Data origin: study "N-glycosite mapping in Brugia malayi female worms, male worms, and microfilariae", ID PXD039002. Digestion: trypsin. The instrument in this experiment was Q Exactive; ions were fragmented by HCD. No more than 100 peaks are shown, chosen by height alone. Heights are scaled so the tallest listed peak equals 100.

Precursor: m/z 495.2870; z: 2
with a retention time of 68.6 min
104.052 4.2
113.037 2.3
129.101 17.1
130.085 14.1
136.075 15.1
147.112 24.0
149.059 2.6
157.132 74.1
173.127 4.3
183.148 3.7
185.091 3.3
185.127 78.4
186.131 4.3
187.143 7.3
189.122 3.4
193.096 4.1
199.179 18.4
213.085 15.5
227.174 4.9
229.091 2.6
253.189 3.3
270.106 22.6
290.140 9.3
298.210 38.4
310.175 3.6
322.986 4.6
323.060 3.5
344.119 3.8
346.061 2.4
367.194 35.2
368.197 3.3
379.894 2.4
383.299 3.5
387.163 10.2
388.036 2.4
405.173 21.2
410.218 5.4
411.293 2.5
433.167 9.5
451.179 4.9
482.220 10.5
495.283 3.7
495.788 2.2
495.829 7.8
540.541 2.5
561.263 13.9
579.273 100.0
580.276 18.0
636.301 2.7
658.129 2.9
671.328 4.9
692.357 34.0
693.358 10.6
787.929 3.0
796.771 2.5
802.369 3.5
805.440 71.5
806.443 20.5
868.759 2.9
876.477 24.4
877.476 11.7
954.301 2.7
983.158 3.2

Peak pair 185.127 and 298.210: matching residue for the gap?
It works out to 113.083, which fits leucine or isoleucine (L/I) (residue mass 113.084).

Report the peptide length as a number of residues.
It contains 9 residues.

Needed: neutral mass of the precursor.
Mass (neutral) 988.559 Da, computed as (m/z − 1.00728) × 2.

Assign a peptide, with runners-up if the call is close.
LALLPDGYK, probability 0.99

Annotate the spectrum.
129.101	y1-H2O
130.085	y1-NH3
136.075	imm. Y
147.112	y1
157.132	a2
185.091	internal PD-CO
185.127	b2
186.131	b2 isotope
199.179	internal LL-CO
213.085	internal PD
227.174	internal LL
270.106	internal PDG
290.140	y5++
298.210	b3
310.175	y2
367.194	y3
368.197	y3 isotope
383.299	a4
411.293	b4
433.167	internal PDGY
482.220	y4
495.283	p++
495.788	p++ isotope
561.263	y5-H2O
579.273	y5
580.276	y5 isotope
692.357	y6
693.358	y6 isotope
805.440	y7
806.443	y7 isotope
876.477	y8
877.476	y8 isotope

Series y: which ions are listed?
y1, y2, y3, y4, y5, y6, y7 and y8.

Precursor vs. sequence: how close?
Theory gives m/z 495.2869; the error is then +0.1 ppm.